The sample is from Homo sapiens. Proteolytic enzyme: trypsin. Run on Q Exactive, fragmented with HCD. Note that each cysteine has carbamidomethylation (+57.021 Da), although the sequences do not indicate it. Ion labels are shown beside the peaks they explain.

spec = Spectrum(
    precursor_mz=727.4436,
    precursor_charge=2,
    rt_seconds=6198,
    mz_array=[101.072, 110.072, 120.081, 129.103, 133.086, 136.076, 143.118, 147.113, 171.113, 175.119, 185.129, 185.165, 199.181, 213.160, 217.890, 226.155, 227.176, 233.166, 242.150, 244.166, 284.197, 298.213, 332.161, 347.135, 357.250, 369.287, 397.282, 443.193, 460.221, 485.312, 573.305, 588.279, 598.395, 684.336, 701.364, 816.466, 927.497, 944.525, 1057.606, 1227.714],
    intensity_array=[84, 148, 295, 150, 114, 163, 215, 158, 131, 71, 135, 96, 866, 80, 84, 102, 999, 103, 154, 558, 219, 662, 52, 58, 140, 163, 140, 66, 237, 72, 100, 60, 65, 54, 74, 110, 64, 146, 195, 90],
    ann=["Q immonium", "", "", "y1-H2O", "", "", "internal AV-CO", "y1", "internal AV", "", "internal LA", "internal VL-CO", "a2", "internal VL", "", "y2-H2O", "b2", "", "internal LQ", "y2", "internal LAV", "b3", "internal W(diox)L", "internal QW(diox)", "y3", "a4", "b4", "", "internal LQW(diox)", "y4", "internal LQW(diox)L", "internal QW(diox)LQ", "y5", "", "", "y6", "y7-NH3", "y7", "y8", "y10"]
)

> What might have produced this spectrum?
* ILAVLQW(diox)LQLPK 90%

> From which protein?
Ectonucleotide pyrophosphatase/phosphodiesterase family member 1 (ENPP1, P22413), residues 350 to 361.

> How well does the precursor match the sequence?
The calculated m/z is 727.4425, so the error is +1.5 ppm.

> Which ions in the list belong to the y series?
y1, y2, y3, y4, y5, y6, y7, y8 and y10.